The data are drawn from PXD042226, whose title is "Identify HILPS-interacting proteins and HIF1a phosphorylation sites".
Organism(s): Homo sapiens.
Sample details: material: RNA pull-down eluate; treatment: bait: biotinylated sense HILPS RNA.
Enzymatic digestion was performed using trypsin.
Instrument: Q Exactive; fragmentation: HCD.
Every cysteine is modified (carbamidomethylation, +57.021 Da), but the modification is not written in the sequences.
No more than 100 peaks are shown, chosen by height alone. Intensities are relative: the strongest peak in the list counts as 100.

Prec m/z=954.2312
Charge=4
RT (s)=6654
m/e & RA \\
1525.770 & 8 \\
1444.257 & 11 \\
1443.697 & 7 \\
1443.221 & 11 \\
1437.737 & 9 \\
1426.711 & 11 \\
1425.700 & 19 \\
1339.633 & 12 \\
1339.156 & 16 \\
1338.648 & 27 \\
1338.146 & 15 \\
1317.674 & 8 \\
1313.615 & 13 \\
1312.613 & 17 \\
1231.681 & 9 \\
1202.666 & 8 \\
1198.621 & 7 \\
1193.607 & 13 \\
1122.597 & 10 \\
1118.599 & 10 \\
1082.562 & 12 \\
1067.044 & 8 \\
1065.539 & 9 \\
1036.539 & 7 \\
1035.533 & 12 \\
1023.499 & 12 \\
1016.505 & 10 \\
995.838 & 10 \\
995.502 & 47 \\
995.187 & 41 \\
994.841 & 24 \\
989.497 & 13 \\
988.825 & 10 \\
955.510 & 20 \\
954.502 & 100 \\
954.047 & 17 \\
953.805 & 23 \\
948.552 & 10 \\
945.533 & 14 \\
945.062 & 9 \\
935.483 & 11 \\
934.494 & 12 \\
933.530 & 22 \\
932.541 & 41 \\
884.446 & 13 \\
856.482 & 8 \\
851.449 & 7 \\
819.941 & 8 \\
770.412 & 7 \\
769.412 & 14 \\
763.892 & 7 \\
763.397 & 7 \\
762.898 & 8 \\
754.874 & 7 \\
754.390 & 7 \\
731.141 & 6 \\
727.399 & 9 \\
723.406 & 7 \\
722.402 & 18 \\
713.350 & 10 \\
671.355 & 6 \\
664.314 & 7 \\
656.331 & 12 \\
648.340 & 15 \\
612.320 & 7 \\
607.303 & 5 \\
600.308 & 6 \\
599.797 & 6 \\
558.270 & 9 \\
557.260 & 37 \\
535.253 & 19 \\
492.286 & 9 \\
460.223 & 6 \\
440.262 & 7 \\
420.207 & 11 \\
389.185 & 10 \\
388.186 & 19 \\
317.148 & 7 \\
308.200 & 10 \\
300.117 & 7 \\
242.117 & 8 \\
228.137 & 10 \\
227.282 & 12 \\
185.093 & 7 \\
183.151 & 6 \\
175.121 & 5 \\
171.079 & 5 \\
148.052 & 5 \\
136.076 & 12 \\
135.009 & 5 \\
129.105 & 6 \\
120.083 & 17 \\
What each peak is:
* 120.08 = imm F
* 136.08 = imm Y
* 171.08 = b2-18
* 175.12 = y1
* 300.12 = b3-17
* 308.20 = int(PPL)
* 317.15 = b3
* 388.19 = b4
* 420.21 = y3
* 492.29 = int(PSPPL)
* 535.25 = b5
* 557.26 = y4
* 648.34 = b6
* 656.33 = y5
* 713.35 = y12(2+)
* 754.39 = y13-17(2+)
* 762.90 = y13(2+)
* 763.40 = y13(2+) M+1
* 769.41 = y6
* 770.41 = y6 M+1
* 934.49 = y16(2+)
* 994.84 = y26(3+)
* 1065.54 = y9-17
* 1082.56 = y9
* 1122.60 = b11-17
* 1312.61 = y11
* 1313.62 = y11 M+1
* 1338.15 = y23(2+)
* 1338.65 = y23(2+) M+1
* 1339.16 = y23(2+) M+2
* 1425.70 = y12
* 1426.71 = y12 M+1
* 1443.22 = y25(2+)
Candidate: STQAFLPSPPLPSDMLTYTELVLDDQGQLVHMNR (prob. 0.90)
PTMs: none | Formula: C168H265N43O54S2 | Calculated monoisotopic mass: 3812.8753 Da | Matched intensity: 37% | Bond coverage: 17 of 33 | Organism: Homo sapiens